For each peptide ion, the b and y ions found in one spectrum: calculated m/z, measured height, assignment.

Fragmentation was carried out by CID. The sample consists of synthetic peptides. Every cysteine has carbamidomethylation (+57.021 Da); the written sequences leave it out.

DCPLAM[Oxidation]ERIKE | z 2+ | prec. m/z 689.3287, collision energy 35
276.065 151 b(2)
373.118 30 b(3)
389.239 20 y(3)
446.731 50 y(7)++
486.202 61 b(4)
495.213 10 b(8)++
503.273 20 y(8)++
545.341 101 y(4)
551.755 878 b(9)++
557.239 61 b(5)
615.802 172 b(10)++
631.815 999 y(10)++
674.383 111 y(5)
704.274 20 b(6)
821.419 131 y(6)
833.317 30 b(7)
892.456 202 y(7)
989.418 71 b(8)
1005.540 40 y(8)
1102.502 494 b(9)

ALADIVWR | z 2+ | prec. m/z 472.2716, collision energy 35
175.119 51 y(1)
185.128 295 b(2)
256.166 77 b(3)
361.198 230 y(2)
371.193 154 b(4)
380.211 64 y(6)++
436.753 64 y(7)++
460.267 371 y(3)
484.277 179 b(5)
573.351 166 y(4)
583.345 166 b(6)
688.378 307 y(5)
759.415 999 y(6)
769.424 38 b(7)

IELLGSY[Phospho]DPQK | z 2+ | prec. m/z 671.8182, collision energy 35
243.134 190 b(2)
356.218 320 b(3)
372.224 80 y(3)
469.302 190 b(4)
487.251 50 y(4)
494.213 20 y(8)++
526.324 50 b(5)
550.755 270 y(9)++
613.356 50 b(6)
615.276 40 y(10)++
730.281 140 y(5)
817.313 190 y(6)
856.385 70 b(7)
874.334 999 y(7)
971.412 100 b(8)
987.418 300 y(8)
1100.502 150 y(9)
1196.523 50 b(10)

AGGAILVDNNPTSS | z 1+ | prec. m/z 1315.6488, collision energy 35
370.208 13 b(5)
391.182 67 y(4)
483.293 108 b(6)
505.225 40 y(5)
582.361 283 b(7)
619.268 67 y(6)
697.388 162 b(8)
734.295 216 y(7)
811.431 135 b(9)
833.364 243 y(8)
925.474 999 b(10)
946.448 405 y(9)
1022.527 67 b(11)
1059.532 135 y(10)
1123.574 175 b(12)
1130.569 40 y(11)
1187.590 95 y(12)
1210.606 756 b(13)
1244.612 40 y(13)

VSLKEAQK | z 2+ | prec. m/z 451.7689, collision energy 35
147.113 80 y(1)
187.108 110 b(2)
275.171 20 y(2)
302.177 20 y(5)++
346.208 170 y(3)
358.719 430 y(6)++
378.716 10 b(7)++
402.235 999 y(7)++
428.287 70 b(4)
475.251 210 y(4)
557.329 100 b(5)
603.346 270 y(5)
628.366 50 b(6)
716.430 250 y(6)
756.425 180 b(7)
803.462 100 y(7)

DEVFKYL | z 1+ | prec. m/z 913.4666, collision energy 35
344.145 220 b(3)
423.260 110 y(3)
491.214 240 b(4)
570.329 110 y(4)
619.309 140 b(5)
669.397 60 y(5)
782.372 999 b(6)
798.440 110 y(6)